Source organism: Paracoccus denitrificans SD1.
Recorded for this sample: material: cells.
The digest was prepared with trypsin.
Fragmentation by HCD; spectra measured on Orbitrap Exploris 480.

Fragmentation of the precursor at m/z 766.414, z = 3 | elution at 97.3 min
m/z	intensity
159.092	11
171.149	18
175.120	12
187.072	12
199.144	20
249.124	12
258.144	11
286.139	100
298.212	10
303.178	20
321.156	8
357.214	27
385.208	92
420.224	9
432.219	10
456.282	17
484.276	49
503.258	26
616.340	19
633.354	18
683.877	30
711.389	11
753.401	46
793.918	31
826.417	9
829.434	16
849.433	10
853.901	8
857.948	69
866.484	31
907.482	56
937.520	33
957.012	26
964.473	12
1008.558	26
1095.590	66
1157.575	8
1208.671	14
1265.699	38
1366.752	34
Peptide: ADVVVVGAGYTGLSAALHLAEAGR
Chance of being right: 99%
Molecular formula: C101H165N29O32
Monoisotopic mass: 2296.2175 Da
Intensity explained: 92%
Bonds covered: 20 of 23
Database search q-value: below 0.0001
From protein: Gamma-glutamylputrescine oxidase (Pden_1398, A1B1V5)
Peak labels: 171.149 internal VV-CO; 175.120 y1; 187.072 b2; 199.144 internal VV; 258.144 a3; 286.139 b3; 298.212 internal VVV; 303.178 y3; 357.214 a4; 385.208 b4; 432.219 y4; 456.282 a5; 484.276 b5; 503.258 y5; 616.340 y6; 633.354 y13^2+; 683.877 y14^2+; 753.401 y7; 793.918 y16^2+; 829.434 y17^2+; 849.433 y18-NH3^2+; 857.948 y18^2+; 866.484 y8; 907.482 y19^2+; 937.520 y9; 957.012 y20^2+; 1008.558 y10; 1095.590 y11; 1208.671 y12; 1265.699 y13; 1366.752 y14